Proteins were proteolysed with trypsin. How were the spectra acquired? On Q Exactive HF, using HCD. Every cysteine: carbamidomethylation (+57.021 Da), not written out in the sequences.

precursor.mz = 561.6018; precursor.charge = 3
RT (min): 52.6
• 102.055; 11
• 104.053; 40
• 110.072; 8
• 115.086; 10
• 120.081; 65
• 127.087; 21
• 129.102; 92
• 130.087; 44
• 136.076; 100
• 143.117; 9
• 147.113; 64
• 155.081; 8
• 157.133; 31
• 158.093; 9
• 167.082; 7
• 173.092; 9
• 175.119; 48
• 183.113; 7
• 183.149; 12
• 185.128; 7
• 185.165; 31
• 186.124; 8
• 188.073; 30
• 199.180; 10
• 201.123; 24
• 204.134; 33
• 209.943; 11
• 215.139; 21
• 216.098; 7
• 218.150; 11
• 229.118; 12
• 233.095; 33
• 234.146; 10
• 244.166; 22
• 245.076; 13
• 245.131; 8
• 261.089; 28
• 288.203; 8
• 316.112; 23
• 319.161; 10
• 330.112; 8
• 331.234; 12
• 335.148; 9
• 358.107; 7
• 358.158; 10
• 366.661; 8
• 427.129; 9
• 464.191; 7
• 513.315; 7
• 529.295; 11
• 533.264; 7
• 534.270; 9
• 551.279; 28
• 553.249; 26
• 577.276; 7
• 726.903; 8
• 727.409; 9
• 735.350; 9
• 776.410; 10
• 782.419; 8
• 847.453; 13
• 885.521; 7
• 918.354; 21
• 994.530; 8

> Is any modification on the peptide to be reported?
None to report.

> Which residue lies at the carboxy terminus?
K, that is, lysine.

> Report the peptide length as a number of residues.
15 residues.

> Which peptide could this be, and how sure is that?
MELDEAFASKDDIAK, confident, 99%

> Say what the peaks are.
E immonium	102.06
M immonium	104.05
F immonium	120.08
y1-H2O	129.10
y1-NH3	130.09
y1	147.11
y2-NH3	201.12
y2	218.15
a2	233.10
b2	261.09
int. DEA	316.11
y3	331.23
int. ELD	358.16
b10-NH3++	553.25
y7	776.41
y8	847.45
y9	994.53

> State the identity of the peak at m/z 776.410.
m/z 776.410 is identified as y7, representing the last 7 residues (SKDDIAK), charge 1+.

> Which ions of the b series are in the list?
b2.

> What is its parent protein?
Band 7 domain-containing protein (PTTT1_LOCUS55582, A0A8J9XDT1), residues 119 to 133.